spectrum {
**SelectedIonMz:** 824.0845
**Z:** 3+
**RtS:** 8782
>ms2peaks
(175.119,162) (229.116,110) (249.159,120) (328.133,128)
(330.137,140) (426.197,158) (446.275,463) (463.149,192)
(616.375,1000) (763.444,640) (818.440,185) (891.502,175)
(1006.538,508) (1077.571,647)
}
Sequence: VSNQLYLTMDDLADQFGIGTLR
Probability: 90%
Mods: none; Calculated monoisotopic mass: 2469.2210 Da
Identified fragments: y1 (175.119), y4 (446.275), y6 (616.375), y7 (763.444), y8 (891.502), y9 (1006.538), y10 (1077.571), b7 (818.440), int DL (229.116), int TMDD (463.149)

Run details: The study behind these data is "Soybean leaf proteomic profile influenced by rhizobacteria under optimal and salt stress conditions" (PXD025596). Sample organism: Glycine max. Sample conditions: material: leaf; setting: growth chamber, vermiculite; time: 28 days after planting. Proteins were subjected to digestion with trypsin. The mass spectrometer was Q Exactive HF.